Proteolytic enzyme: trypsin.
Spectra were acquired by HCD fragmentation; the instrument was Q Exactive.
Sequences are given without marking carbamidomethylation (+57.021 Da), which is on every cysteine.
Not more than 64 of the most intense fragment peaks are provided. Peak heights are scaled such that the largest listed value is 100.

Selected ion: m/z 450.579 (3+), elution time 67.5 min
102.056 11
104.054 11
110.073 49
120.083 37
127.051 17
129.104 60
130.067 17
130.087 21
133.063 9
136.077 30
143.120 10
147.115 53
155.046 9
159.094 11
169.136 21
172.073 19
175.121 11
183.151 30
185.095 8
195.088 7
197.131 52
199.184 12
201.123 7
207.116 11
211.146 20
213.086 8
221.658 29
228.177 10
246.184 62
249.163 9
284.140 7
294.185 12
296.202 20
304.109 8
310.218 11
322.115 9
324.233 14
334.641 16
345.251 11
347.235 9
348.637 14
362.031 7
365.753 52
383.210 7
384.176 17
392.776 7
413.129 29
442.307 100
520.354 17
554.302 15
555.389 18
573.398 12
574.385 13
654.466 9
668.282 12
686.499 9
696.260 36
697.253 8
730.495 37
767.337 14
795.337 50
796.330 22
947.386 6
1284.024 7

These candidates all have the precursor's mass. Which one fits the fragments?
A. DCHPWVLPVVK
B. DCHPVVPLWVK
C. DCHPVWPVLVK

The answer is A. Count of matched b and y ions: 11 for A, 3 for B and 5 for C.

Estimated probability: 99%
Marked peaks: 442.307 [y4], 246.184 [y2], 129.104 [y1-H2O], 147.115 [y1], 795.337 [b6], 110.073 [imm. H], 696.260 [b5], 221.658 [y4^2], 413.129 [b3], 130.087 [y1-NH3], 296.202 [PVV internal], 555.389 [y5], 767.337 [a6], 348.637 [b5^2], 310.218 [VLP internal], 159.094 [imm. W], 345.251 [y3], 654.466 [y6], 383.210 [PWV internal]